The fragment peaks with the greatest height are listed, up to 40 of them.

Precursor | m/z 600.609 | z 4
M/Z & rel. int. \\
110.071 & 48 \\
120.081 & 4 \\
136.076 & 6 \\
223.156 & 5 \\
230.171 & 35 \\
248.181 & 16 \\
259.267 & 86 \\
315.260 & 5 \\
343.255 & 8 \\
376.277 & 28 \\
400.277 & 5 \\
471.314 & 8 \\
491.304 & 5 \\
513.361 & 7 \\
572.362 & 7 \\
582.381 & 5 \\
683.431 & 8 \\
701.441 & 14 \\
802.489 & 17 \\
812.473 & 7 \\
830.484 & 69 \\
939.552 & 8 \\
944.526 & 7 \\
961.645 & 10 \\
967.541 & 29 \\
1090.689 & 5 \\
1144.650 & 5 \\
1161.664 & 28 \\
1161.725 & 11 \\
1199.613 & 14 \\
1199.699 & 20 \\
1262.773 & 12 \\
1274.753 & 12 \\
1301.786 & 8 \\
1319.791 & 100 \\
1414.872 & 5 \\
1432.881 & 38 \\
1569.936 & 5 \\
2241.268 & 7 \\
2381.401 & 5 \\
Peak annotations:
376.277  y1 +K[+229.1629]
491.304  y2 +D
961.645  y4 +LK[+229.1629]
1090.689  y5 +E
1161.725  y6 +A
1262.773  y7 +T
1319.791  y8 +G
1432.881  y9 +I
1569.936  y10 +H
343.255  b1 +[+229.1629]-L
400.277  b2 +G
513.361  b3 +L
701.441  b5 +ST
830.484  b6 +E
967.541  b7 +H
572.362  y6-H2O²⁺
1301.786  y8-H2O
1414.872  y9-H2O
582.381  b4-H2O
683.431  b5-H2O
812.473  b6-H2O
315.260  a1
802.489  a6
939.552  a7
110.071  immonium H
230.171  tag ion
Match: [+229.1629]-LGLSTEHIGTAELK[+229.1629]DK[+229.1629], 0.99
PTMs: a TMT 6/10/11-plex tag on the N-terminus, a TMT 6/10/11-plex tag on K14 and a TMT 6/10/11-plex tag on K16 | Elemental formula: C98[13C]12H186N23[15N]3O32 | Monoisotopic mass: 2398.4040 Da | Backbone bonds with an ion: 13 of 15 | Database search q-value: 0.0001 | Protein match: Uncharacterized protein YdcI (ydcI, O31489) | Observed mass: 2398.407 Da

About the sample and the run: The sample material stems from Bacillus subtilis PY79. The sample: strain: PY79; material: mature spores; extract: high pH reversed-phase peptide fraction; fraction: 5. Digestion enzyme: trypsin. The data come from Orbitrap Fusion.